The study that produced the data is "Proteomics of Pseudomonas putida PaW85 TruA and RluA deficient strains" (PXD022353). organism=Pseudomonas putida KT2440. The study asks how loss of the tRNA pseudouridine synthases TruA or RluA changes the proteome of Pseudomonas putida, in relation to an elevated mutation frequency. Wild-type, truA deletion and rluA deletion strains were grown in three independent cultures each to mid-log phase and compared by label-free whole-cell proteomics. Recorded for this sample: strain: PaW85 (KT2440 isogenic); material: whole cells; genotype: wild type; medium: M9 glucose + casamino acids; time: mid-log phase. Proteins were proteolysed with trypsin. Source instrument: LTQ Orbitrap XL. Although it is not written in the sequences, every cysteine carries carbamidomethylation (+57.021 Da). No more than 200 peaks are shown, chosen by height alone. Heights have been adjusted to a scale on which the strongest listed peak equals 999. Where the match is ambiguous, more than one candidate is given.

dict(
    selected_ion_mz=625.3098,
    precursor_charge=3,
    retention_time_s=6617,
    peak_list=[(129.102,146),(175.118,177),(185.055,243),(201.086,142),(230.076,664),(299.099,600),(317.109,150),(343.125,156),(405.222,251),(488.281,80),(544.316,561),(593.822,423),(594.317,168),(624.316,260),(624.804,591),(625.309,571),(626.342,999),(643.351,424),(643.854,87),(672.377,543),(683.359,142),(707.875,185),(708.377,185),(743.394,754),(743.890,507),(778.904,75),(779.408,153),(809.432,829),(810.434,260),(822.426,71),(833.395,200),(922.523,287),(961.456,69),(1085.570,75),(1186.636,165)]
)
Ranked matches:
1. DNSAAEVTYLHQGIAQR via the M+1 peak (prob. 90%)
Mods: none; Formula: C79H125N25O28; Share of listed intensity explained: 68%; Bond coverage: 12 of 16
Interpreted peaks:
y1: 175.118
int(AE): 201.086
b2: 230.076
b3-H2O: 299.099
b3: 317.109
y7 2+: 405.222
y5: 544.316
y10 2+: 593.822
y11 2+: 643.351
y11 2+ isotope: 643.854
y6: 672.377
y12 2+: 707.875
y12 2+ isotope: 708.377
y13 2+: 743.394
y13 2+ isotope: 743.890
y14 2+: 778.904
y14 2+ isotope: 779.408
y7: 809.432
y7 isotope: 810.434
y15 2+: 822.426
y8: 922.523
y9: 1085.570
y10: 1186.636